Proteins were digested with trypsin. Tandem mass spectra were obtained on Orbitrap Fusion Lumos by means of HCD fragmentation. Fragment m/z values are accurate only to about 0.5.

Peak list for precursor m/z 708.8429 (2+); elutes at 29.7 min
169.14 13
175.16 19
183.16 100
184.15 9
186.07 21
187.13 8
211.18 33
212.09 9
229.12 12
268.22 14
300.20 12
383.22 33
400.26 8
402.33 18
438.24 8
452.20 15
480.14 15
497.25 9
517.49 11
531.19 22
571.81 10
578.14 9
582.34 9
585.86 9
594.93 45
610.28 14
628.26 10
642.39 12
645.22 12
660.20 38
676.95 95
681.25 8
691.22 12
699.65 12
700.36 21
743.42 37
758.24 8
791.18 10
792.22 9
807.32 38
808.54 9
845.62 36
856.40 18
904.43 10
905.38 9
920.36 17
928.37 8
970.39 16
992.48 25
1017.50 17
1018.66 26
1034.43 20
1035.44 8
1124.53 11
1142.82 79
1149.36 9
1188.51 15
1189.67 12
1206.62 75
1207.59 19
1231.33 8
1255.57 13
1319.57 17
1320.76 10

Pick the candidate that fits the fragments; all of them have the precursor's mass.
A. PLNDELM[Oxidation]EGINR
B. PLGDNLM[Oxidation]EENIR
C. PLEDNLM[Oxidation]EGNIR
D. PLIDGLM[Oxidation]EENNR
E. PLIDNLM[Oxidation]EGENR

Choice B, PLGDNLM[Oxidation]EENIR. The matched b and y ions number 6 for A, 16 for B, 6 for C, 6 for D and 5 for E.

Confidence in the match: secure
Fragment annotation:
mz,ion
175.16,y(1)
183.16,a(2)
211.18,b(2)
268.22,b(3)
383.22,b(4)
402.33,y(3)
480.14,b(5)-NH3
497.25,b(5)
531.19,y(4)
594.93,y(10)-H2O 2+
610.28,b(6)
660.20,y(5)
699.65,prec-H2O 2+
807.32,y(6)
920.36,y(7)
1017.50,y(8)-NH3
1034.43,y(8)
1035.44,y(8) isotope
1149.36,y(9)
1188.51,y(10)-H2O
1189.67,y(10)-H2O isotope
1206.62,y(10)
1207.59,y(10) isotope
1319.57,y(11)
1320.76,y(11) isotope